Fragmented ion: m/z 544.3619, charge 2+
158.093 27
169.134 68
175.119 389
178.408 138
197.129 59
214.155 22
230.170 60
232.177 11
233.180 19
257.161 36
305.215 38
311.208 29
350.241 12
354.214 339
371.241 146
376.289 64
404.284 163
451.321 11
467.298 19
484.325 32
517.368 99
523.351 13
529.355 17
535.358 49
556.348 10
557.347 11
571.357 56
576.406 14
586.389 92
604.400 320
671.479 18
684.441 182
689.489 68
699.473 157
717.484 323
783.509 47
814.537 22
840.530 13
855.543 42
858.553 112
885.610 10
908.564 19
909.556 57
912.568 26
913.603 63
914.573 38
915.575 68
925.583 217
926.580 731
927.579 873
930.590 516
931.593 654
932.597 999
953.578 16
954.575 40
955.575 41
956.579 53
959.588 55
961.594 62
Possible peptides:
- [+304.2071]-VLSIPVR	50%
- [+304.2071]-VLSLPVR	50%
These differ only by I and L, which have the same mass.
Neutral mass: 1086.709 Da
Fragment annotation, assuming the first:
158.093 27 y1-NH3
169.134 68 unknown
175.119 389 y1
178.408 138 unknown
197.129 59 unknown
214.155 22 unknown
230.170 60 unknown
232.177 11 unknown
233.180 19 unknown
257.161 36 y2-NH3
305.215 38 cleaved tag
311.208 29 unknown
350.241 12 unknown
354.214 339 y3-NH3
371.241 146 y3
376.289 64 a1
404.284 163 b1
451.321 11 unknown
467.298 19 y4-NH3
484.325 32 y4
517.368 99 b2
523.351 13 unknown
529.355 17 unknown
535.358 49 precursor-H2O++
556.348 10 unknown
557.347 11 unknown
571.357 56 y5
576.406 14 a3
586.389 92 b3-H2O
604.400 320 b3
671.479 18 unknown
684.441 182 y6
689.489 68 a4
699.473 157 b4-H2O
717.484 323 b4
783.509 47 unknown
814.537 22 b5
840.530 13 unknown
855.543 42 unknown
858.553 112 unknown
885.610 10 a6
908.564 19 unknown
909.556 57 unknown
912.568 26 unknown
913.603 63 b6
914.573 38 unknown
915.575 68 unknown
925.583 217 unknown
926.580 731 unknown
927.579 873 unknown
930.590 516 unknown
931.593 654 unknown
932.597 999 unknown
953.578 16 unknown
954.575 40 unknown
955.575 41 unknown
956.579 53 unknown
959.588 55 unknown
961.594 62 unknown

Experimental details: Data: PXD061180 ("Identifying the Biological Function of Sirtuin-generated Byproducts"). Sample from Homo sapiens. Experimental condition: strain: HCT116; material: cell lysate; extract: soluble fraction after 48-58 °C heat gradient; multiplexed treatments: water control, O-acetyl-ADP-ribose, ADP-ribose, nicotinamide, NAD, AMP (1 mM each). Proteins were digested with trypsin. The instrument in this experiment was Orbitrap Fusion Lumos; ions were fragmented by HCD.